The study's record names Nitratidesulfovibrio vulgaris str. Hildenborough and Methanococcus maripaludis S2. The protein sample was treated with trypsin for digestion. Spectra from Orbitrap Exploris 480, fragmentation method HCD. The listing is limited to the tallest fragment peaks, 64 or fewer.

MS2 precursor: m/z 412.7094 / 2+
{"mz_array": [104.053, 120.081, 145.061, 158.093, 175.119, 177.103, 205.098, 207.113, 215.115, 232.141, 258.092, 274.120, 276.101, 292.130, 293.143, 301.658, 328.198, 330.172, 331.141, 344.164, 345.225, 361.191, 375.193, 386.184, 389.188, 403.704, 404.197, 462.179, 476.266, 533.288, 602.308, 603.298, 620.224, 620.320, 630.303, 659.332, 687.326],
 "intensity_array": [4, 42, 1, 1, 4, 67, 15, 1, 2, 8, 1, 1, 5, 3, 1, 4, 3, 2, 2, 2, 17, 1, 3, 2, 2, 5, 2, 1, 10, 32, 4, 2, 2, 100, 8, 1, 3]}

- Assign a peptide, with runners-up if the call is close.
  GFSGMIGR (0.99)

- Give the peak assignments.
  Imm-M 104.053; Imm-F 120.081; internal SG 145.061; y1-NH3 158.093; y1 175.119; a2 177.103; b2 205.098; y2-NH3 215.115; y2 232.141; internal SGM-H2O 258.092; b3-H2O 274.120; internal SGM 276.101; b3 292.130; y6-H2O++ 301.658; y3-NH3 328.198; b4-H2O 331.141; y3 345.225; y7-H2O++ 375.193; internal SGMI 389.188; p-H2O++ 403.704; p-NH3++ 404.197; b5-H2O 462.179; y4 476.266; y5 533.288; y6-H2O 602.308; y6-NH3 603.298; y6 620.320

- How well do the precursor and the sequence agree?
  We calculate m/z 412.7078, so the error is +3.9 ppm.

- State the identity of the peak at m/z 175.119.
  The ion y1 gives the peak at m/z 175.119; it corresponds to the last residue (R), charge 1+.